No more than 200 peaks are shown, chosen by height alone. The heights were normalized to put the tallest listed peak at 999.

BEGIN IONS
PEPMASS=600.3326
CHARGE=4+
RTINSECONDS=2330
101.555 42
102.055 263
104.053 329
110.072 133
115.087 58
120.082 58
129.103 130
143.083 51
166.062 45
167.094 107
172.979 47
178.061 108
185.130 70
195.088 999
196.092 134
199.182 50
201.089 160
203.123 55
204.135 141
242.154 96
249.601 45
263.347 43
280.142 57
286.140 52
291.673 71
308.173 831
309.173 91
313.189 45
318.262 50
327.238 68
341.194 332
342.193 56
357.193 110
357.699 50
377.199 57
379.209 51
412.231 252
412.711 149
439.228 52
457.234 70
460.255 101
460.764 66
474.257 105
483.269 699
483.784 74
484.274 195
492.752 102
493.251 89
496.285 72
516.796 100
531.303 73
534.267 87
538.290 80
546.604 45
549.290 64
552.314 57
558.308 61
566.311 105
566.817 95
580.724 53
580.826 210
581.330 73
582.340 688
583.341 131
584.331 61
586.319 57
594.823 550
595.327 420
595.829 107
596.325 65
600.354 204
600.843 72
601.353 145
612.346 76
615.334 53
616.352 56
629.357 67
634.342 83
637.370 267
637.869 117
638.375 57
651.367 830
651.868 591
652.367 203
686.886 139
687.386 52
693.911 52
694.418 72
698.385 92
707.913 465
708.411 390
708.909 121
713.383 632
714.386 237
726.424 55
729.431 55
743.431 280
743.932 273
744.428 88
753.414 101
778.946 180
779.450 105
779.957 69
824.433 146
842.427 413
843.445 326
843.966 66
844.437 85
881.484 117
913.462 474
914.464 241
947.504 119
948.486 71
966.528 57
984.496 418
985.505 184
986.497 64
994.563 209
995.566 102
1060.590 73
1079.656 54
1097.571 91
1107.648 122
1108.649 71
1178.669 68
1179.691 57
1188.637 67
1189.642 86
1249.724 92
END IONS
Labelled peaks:
  204.135 y2
  341.194 y3
  412.231 y4
  483.269 y5
  582.340 y6
  291.673 y6(2+)
  713.383 y7
  357.193 y7(2+)
  842.427 y8
  913.462 y9
  457.234 y9(2+)
  984.496 y10
  492.752 y10(2+)
  1097.571 y11
  549.290 y11(2+)
  634.342 y13(2+)
  195.088 b2
  308.173 b3
  534.267 b5
  947.504 b9
  474.257 b9(2+)
  1060.590 b10
  566.311 b11(2+)
  1188.637 b12
  594.823 b12(2+)
  651.367 b13(2+)
  707.913 b14(2+)
  743.431 b15(2+)
  778.946 b16(2+)
  129.103 y1-H2O
  412.711 y8-H2O(2+)
  586.319 b12-NH3(2+)
  167.094 a2
  115.087 AA-CO internal
  143.083 AA internal
  185.130 LA internal
  201.089 AE internal
  280.142 AAH internal
  286.140 DGI internal
  379.209 VAAH internal
  102.055 imm E
  104.053 imm M
  110.072 imm H
  196.092 b2 13C
  309.173 b3 13C
  484.274 y5 13C
  493.251 y10(2+) 13C
  566.817 b11(2+) 13C
  583.341 y6 13C
  595.327 b12(2+) 13C
  595.829 b12(2+) 13C2
  651.868 b13(2+) 13C
  652.367 b13(2+) 13C2
  708.411 b14(2+) 13C
  708.909 b14(2+) 13C2
  714.386 y7 13C
  743.932 b15(2+) 13C
  744.428 b15(2+) 13C2
  779.450 b16(2+) 13C
  779.957 b16(2+) 13C2
  914.464 y9 13C
  985.505 y10 13C
  1189.642 b12 13C
Best candidate: GHIPEKDGILAGLLAAEMVAAHGK (99%)
Mods: none; Molecular formula: C106H176N30O31S; Precursor mass error: +7.3 ppm; Bond coverage: 17 of 23; Source protein: Phosphoglucomutase (SAMN02745219_02185, A0A1M6I1P1)

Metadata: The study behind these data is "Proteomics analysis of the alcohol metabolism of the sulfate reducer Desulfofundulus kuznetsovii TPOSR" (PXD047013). The sample was prepared from Desulfofundulus sp. TPOSR. Experimental condition: strain: TPOSR (DSM 110707); genome: GCF_011393055.1; material: cells; treatment: lactate (20 mM) as electron donor; time: mid-exponential phase. Proteins were proteolysed with trypsin. Instrument used: Orbitrap Exploris 480. Fragmentation used: HCD.